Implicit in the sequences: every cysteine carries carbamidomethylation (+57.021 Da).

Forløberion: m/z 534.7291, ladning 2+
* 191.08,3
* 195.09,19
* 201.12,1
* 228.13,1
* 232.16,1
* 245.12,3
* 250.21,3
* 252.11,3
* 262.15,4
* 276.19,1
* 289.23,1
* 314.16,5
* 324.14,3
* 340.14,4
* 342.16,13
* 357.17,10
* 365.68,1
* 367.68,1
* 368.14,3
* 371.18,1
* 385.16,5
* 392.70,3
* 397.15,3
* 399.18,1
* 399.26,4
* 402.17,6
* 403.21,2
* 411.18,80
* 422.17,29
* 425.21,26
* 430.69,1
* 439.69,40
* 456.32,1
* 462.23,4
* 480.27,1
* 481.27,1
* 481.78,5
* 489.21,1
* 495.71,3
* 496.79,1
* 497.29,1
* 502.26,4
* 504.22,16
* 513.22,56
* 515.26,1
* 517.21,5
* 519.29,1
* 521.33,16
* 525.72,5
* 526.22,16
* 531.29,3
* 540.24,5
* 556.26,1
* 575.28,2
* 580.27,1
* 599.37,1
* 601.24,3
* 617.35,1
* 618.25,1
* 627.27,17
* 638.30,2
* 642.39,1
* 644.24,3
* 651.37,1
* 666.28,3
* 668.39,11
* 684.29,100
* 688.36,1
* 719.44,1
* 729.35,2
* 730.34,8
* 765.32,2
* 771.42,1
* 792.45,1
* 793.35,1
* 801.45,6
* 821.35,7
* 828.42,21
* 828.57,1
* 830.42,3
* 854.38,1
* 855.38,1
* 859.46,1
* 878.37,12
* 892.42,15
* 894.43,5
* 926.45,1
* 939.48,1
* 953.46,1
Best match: (+43.01)-FGHGSDYSR, confident
Modifications: carbamylation on the N-terminus | Elemental formula: C45H61N15O16 | Organism: Homo sapiens
Peak labels:
191.08  b_1
195.09  int. GH
245.12  y_2-NH3
252.11  int. GHG
262.15  y_2
357.17  a_3
385.16  b_3
397.15  int. HGSD
402.17  y_7-H2O^2
411.18  y_7^2
425.21  y_3
430.69  y_8-H2O^2
439.69  y_8^2
525.72  precursor-H2O^2
526.22  precursor-NH3^2
540.24  y_4
627.27  y_5
644.24  b_6
666.28  y_6-H2O
684.29  y_6
821.35  y_7
878.37  y_8

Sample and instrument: The sample was prepared from Homo sapiens. Sample details: strain: BT-474; material: cultured breast cancer cells; extract: full proteome, hydrophilic strong anion exchange fractionation; fraction: 11. Peptides were generated by digestion with trypsin. Fragmented by HCD.